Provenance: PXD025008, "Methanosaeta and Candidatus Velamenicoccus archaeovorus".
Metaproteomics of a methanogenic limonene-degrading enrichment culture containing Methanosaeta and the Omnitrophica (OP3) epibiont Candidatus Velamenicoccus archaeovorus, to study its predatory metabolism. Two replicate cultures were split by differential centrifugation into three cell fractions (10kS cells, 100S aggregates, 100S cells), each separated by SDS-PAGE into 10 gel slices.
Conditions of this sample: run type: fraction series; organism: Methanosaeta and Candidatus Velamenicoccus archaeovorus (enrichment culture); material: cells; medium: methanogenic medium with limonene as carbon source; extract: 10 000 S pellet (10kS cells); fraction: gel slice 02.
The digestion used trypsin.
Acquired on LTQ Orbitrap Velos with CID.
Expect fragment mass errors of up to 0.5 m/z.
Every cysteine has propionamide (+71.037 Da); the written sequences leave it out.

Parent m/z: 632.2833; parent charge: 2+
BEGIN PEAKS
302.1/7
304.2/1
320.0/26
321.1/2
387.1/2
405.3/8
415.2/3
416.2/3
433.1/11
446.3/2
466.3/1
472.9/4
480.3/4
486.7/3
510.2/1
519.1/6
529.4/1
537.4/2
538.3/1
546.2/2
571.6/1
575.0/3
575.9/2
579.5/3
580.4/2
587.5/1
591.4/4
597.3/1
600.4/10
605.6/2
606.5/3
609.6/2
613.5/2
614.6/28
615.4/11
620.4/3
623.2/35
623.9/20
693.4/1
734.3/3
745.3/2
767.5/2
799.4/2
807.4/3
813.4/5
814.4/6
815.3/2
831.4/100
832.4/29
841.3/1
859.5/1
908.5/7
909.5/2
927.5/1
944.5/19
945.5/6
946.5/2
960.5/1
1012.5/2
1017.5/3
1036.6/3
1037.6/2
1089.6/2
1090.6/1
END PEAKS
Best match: DGM[+15.9949]LPNTNTER
Conf.: 99%
Modified residues: oxidation on M3
Explained intensity: 64%
Cleavages seen: 6 of 10
Measured neutral mass: 1262.552 Da
Order not fixed by the main ion series: D1-M3, T9-R11
Peak identities:
ion	m/z
b3-H2O	302.1
b3	320.0
y3-H2O	387.1
y3	405.3
b4-H2O	415.2
b4	433.1
y8++	472.9
y4	519.1
y5	620.4
precursor-H2O++	623.2
y6	734.3
b7	745.3
y7-H2O	813.4
y7-NH3	814.4
y7-NH3 13C	815.3
y7	831.4
y7 13C	832.4
y8	944.5
y8 13C	945.5